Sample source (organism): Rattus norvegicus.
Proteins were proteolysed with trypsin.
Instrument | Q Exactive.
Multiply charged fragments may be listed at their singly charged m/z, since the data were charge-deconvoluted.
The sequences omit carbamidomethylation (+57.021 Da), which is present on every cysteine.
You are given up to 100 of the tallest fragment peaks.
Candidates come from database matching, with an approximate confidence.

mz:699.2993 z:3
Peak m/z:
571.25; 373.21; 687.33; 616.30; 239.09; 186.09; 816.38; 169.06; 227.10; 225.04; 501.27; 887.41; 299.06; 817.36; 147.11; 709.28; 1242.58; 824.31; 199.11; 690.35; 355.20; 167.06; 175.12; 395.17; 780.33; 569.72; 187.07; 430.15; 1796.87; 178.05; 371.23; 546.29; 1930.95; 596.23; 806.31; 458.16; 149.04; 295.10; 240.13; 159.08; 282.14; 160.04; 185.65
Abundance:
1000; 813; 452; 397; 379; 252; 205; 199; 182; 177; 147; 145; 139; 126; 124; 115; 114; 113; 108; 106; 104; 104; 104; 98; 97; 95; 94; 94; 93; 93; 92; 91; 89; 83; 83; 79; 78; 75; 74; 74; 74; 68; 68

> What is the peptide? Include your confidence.
GQEAGHEAGGEDAAEAN[Deamidated]GAPEK
Assignment confidence: near certain
Also possible: n/a

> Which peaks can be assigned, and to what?
147.11  y1
373.21  y3
501.27  y5
616.30  y6
687.33  y7
816.38  y8
887.41  y9
186.09  b2
709.28  b7
780.33  b8
569.72  b12 2+
355.20  y3-H2O
169.06  b2-NH3
596.23  b13-H2O 2+
159.08  int. GE-CO
187.07  int. GE
199.11  int. PE-CO
227.10  int. PE
395.17  int. EAGH